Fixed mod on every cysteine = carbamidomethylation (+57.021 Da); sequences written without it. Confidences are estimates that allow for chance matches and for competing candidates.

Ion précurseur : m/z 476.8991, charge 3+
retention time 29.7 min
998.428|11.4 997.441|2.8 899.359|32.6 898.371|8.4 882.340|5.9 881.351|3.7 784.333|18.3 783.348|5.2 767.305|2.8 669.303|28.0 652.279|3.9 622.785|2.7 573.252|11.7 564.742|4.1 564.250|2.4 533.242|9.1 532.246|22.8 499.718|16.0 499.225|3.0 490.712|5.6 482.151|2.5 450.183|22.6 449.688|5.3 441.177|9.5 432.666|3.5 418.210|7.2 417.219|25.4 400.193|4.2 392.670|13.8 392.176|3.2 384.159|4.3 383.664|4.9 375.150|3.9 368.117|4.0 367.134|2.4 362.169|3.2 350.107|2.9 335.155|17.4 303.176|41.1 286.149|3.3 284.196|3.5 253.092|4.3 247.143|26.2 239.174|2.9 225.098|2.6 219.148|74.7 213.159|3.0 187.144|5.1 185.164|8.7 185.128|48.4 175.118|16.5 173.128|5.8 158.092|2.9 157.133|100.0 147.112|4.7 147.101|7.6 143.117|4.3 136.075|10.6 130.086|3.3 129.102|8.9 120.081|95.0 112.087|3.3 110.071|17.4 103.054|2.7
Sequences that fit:
1. ALVFVDN(+0.98)HDNQR 99%
Modifications: deamidation on N7
Molecular formula: C61H93N19O21
Calculated monoisotopic mass: 1427.6793 Da
Explained intensity: 87%
Backbone bonds with an ion: 10 of 11
Order not fixed by the main ion series: A1-L2
Annotated peaks:
* 110.071 = imm H
* 112.087 = imm R-NH3
* 120.081 = imm F
* 157.133 = a(2)
* 158.092 = y(1)-NH3
* 175.118 = y(1)
* 185.128 = b(2)
* 185.164 = internal LV-CO
* 213.159 = internal LV
* 219.148 = internal VF-CO
* 225.098 = internal N(+0.98)H-CO
* 247.143 = internal VF
* 253.092 = internal N(+0.98)H
* 284.196 = b(3)
* 286.149 = y(2)-NH3
* 303.176 = y(2)
* 335.155 = y(5)(2+)
* 362.169 = internal FVD
* 367.134 = internal HDN
* 368.117 = internal DN(+0.98)H
* 383.664 = y(6)-H2O(2+)
* 384.159 = y(6)-NH3(2+)
* 392.670 = y(6)(2+)
* 400.193 = y(3)-NH3
* 417.219 = y(3)
* 441.177 = y(7)-H2O(2+)
* 450.183 = y(7)(2+)
* 490.712 = y(8)-H2O(2+)
* 499.718 = y(8)(2+)
* 532.246 = y(4)
* 564.250 = y(9)-H2O(2+)
* 564.742 = y(9)-NH3(2+)
* 573.252 = y(9)(2+)
* 622.785 = y(10)(2+)
* 652.279 = y(5)-NH3
* 669.303 = y(5)
* 767.305 = y(6)-NH3
* 784.333 = y(6)
* 881.351 = y(7)-H2O
* 882.340 = y(7)-NH3
* 899.359 = y(7)
* 998.428 = y(8)

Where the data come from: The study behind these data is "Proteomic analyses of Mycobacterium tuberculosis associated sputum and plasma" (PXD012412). The study covers Mycobacterium tuberculosis and Homo sapiens. The sample: extract: FASP tryptic digest. Protease used: trypsin. MS/MS on Q Exactive, fragmentation by HCD.